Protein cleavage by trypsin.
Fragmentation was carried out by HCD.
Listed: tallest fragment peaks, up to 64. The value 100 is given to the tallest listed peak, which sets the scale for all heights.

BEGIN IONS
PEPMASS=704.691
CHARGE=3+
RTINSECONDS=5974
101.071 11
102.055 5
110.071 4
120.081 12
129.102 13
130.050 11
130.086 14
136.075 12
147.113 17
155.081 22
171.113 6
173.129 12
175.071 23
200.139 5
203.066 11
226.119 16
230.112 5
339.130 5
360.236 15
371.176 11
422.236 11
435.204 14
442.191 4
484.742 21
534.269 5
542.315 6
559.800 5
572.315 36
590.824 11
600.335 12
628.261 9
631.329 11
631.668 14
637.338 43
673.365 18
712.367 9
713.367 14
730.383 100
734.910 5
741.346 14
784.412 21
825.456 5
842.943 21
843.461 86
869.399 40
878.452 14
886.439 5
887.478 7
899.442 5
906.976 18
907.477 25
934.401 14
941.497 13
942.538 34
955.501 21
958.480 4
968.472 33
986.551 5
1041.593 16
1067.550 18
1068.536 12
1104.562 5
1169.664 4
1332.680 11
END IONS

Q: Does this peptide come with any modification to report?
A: No modification to report.

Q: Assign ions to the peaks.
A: y7 at 730.38, y8 at 843.46, y19^3 at 637.34, y5 at 572.32, y9 at 942.54, y18^2+i at 907.48, a2 at 175.07, PG internal at 155.08, y19^2 at 955.50, y16^2 at 842.94, y18^2 at 906.98, y6 at 673.37, y1 at 147.11, y10 at 1041.59, PGA internal at 226.12, y3 at 360.24, y7-17 at 713.37, y1-17 at 130.09, y1-18 at 129.10, Q immonium at 101.07, b2 at 203.07, y8^2 at 422.24, y7-18 at 712.37, GL internal at 171.11, E immonium at 102.06, y8-18 at 825.46, y14^2 at 734.91, b4-18 at 339.13, y11 at 1169.66, PGASE internal at 442.19

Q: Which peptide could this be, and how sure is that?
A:
  DSPGASEEGLQVVLGTPDRGK [99%]